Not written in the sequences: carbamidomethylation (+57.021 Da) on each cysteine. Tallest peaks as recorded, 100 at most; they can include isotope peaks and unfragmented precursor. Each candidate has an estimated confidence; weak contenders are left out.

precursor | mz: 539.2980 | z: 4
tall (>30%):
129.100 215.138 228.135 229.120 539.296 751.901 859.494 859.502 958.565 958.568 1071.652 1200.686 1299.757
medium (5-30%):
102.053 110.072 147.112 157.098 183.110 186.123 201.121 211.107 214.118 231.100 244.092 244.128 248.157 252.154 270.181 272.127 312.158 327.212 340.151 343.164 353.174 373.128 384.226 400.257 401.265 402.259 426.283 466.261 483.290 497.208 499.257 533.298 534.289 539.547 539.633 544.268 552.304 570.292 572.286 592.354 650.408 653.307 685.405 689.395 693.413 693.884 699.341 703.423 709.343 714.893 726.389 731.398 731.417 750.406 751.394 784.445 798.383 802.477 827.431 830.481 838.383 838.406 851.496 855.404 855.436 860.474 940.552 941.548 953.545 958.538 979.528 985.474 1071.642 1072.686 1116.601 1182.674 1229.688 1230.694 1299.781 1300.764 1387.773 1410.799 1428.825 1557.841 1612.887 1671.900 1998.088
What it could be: {"GVINVNEEVEIVGIRPSTTK": "99%"}
Mods: none
Molecular formula: C93H160N26O32
Calculated monoisotopic mass: 2153.1692 Da
Precursor mass error: -2.9 ppm
Share of listed intensity explained: 55%
Peak annotations: a2 (129.10); y1 (147.11); b2 (157.10); int NV-CO (186.12); int EV-H2O (211.11); int NV (214.12); int IN (228.14); int EV (229.12); int NE (244.09); y2 (248.16); b3 (270.18); int GIR (327.21); int VNE (343.16); b4 (384.23); int VGIR (426.28); b5-NH3 (466.26); b5 (483.29); y5 (533.30); parent^4 (539.30); parent^4+i (539.55); y6 (689.40); b7-NH3 (709.34); y13^2 (714.89); b7 (726.39); y7 (802.48); y15-H2O^2 (827.43); b8-NH3 (838.38); b8 (855.44); y8 (859.50); y9-H2O (940.55); y9-NH3 (941.55); y9 (958.57); y10 (1071.65); y11-H2O (1182.67); y11 (1200.69); y12 (1299.76); y12+i (1300.76); y13-H2O (1410.80); y13 (1428.83); y14 (1557.84); y15 (1671.90); y18 (1998.09)

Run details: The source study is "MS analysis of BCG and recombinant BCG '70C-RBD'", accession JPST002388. Proteolysis was carried out with trypsin. Measurements were performed with TripleTOF 5600 as the instrument.